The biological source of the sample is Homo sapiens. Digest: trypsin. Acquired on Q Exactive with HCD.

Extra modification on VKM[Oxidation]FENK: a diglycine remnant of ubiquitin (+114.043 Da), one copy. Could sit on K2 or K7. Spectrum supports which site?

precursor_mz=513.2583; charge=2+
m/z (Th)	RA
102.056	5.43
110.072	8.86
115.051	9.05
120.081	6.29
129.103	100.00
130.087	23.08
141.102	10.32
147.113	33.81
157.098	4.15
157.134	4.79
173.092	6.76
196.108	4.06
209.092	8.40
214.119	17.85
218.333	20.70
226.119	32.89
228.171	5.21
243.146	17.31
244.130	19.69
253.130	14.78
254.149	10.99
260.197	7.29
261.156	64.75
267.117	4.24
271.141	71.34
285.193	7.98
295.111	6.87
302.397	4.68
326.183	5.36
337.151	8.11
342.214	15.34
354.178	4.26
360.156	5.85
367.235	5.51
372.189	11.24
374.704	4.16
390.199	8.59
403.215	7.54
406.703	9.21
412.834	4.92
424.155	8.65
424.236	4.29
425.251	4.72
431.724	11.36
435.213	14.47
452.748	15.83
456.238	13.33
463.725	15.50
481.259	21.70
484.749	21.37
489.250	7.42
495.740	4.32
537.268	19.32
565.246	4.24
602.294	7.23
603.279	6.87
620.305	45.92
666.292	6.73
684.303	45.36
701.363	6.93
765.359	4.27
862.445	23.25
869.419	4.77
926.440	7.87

Localization to K2 is in line with y1 at 147.113, y4 at 537.268 and y5 at 684.303; localization to K7 is not. Modification site K2, peptide VK[GG]M[Oxidation]FENK.

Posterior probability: 99%
Fragment annotation:
  102.056 imm. E
  120.081 imm. F
  129.103 y1-18
  130.087 y1-17
  147.113 y1
  243.146 y2-18
  244.130 y2-17
  261.156 y2
  342.214 b2
  372.189 y3-18
  390.199 y3
  424.155 int M[Oxidation]FE
  425.251 b3-64
  431.724 y6-64^2
  463.725 y6^2
  481.259 precursor-64^2
  489.250 b3
  537.268 y4
  620.305 y5-64
  666.292 y5-18
  684.303 y5
  701.363 b5-64
  765.359 b5
  862.445 y6-64
  926.440 y6